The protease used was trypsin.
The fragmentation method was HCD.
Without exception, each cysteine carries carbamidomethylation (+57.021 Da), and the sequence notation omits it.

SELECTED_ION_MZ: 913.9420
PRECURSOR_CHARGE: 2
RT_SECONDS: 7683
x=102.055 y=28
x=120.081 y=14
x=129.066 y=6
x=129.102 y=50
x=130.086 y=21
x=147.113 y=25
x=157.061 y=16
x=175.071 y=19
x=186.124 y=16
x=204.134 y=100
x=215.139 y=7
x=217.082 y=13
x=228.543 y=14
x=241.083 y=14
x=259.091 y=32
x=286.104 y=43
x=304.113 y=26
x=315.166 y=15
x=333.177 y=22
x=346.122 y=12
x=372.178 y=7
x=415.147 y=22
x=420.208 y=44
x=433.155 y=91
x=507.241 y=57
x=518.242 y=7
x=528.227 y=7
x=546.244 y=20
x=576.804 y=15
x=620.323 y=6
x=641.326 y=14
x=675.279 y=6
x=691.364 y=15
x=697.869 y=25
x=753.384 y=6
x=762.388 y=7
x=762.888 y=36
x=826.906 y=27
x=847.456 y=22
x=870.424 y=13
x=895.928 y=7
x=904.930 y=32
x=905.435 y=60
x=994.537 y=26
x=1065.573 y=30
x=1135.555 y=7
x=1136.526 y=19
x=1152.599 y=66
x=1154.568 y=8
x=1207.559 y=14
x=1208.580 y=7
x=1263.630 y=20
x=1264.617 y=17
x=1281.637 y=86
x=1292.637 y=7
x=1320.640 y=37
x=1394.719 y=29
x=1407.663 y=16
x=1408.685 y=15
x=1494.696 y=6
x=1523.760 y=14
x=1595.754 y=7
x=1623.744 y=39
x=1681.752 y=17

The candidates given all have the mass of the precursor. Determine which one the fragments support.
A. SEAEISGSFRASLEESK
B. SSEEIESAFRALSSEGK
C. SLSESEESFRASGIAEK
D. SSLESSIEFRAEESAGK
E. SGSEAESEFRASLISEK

The answer is B, SSEEIESAFRALSSEGK. Matched ions (b and y): 4 for A, 31 for B, 3 for C, 6 for D and 2 for E.

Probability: 0.99
What each peak is: {"y1+": 147.113, "y2+": 204.134, "y3+": 333.177, "y4+": 420.208, "y5+": 507.241, "y6+": 620.323, "y7+": 691.364, "y8+": 847.456, "y9+": 994.537, "y10+": 1065.573, "y11+": 1152.599, "y11++": 576.804, "y12+": 1281.637, "y12++": 641.326, "y13+": 1394.719, "y13++": 697.869, "y14+": 1523.760, "y14++": 762.388, "y15++": 826.906, "y16++": 870.424, "b2+": 175.071, "b3+": 304.113, "b4+": 433.155, "b5+": 546.244, "b6+": 675.279, "b10+": 1136.526, "b11+": 1207.559, "b12+": 1320.640, "b13+": 1407.663, "b14+": 1494.696, "b15+": 1623.744, "y1-H2O+": 129.102, "y1-NH3+": 130.086, "y2-H2O+": 186.124, "y3-H2O+": 315.166, "y11-NH3+": 1135.555, "y12-H2O+": 1263.630, "y12-NH3+": 1264.617, "y14-H2O++": 753.384, "b2-H2O+": 157.061, "b3-H2O+": 286.104, "b4-H2O+": 415.147, "b5-H2O+": 528.227, "a5+": 518.242, "a15+": 1595.754, "p-H2O++": 904.930, "p-NH3++": 905.435, "internal SE": 217.082, "internal EE-H2O": 241.083, "internal EE": 259.091, "internal SEE": 346.122, "internal EEI": 372.178, "E immonium": 102.055, "F immonium": 120.081}